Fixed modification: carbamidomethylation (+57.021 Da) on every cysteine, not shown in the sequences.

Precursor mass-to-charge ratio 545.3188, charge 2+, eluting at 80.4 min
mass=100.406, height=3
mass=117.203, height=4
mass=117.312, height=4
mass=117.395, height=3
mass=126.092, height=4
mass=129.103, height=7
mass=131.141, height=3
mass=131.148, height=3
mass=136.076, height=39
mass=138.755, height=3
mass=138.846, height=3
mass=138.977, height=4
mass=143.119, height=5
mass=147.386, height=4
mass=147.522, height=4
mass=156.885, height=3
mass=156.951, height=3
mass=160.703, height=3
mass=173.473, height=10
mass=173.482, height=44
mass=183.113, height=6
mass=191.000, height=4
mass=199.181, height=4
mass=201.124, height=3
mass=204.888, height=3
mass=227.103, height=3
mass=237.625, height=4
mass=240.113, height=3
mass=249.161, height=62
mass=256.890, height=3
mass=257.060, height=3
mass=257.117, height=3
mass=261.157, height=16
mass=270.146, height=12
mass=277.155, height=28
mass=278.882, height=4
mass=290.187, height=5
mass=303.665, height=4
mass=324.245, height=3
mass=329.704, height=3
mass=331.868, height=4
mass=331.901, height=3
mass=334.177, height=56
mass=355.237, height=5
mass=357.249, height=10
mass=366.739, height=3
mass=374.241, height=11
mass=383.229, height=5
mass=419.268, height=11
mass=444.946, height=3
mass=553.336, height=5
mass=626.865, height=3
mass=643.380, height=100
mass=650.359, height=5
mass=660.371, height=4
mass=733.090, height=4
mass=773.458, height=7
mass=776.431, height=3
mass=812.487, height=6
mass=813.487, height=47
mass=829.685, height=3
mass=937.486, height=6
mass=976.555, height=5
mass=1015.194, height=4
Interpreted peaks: 261.157 = y3 +GGK; 374.241 = y4 +I; 643.380 = y7 +PTA; 813.487 = y9 +GI; 976.555 = y10 +Y; 277.155 = b2 +LY; 334.177 = b3 +G; 129.103 = y1-H2O; 249.161 = a2; 270.146 = internal-PTA; 383.229 = internal-IPTA; 136.076 = Imm-Y
Matches:
1. LYGIPTAIGGK (99%)
Elemental formula: C51H84N12O14
Calculated mass: 1088.6230 Da
Bonds covered: 6 of 10
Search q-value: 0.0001
Protein's organism: Nitratidesulfovibrio vulgaris

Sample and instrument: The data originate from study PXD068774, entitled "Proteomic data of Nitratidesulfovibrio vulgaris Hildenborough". Organism(s): Nitratidesulfovibrio vulgaris str. Hildenborough. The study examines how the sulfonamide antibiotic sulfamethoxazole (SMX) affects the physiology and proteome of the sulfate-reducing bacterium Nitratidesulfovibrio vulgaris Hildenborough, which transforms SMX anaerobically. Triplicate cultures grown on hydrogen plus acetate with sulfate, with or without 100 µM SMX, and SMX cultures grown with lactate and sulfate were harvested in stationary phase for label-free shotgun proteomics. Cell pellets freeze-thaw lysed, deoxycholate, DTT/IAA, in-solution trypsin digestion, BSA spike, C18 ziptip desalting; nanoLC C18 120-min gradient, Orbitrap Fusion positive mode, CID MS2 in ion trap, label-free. The sample: strain: Hildenborough DSM 644; material: whole cell pellet; treatment: no sulfamethoxazole; dose: 0 µM; medium: hydrogen, acetate, sulfate; time: day 31, late stationary phase; extract: tryptic digest of crude extract. The protease used was trypsin. The peptide ions were fragmented by HCD; the mass spectrometer was Orbitrap Fusion.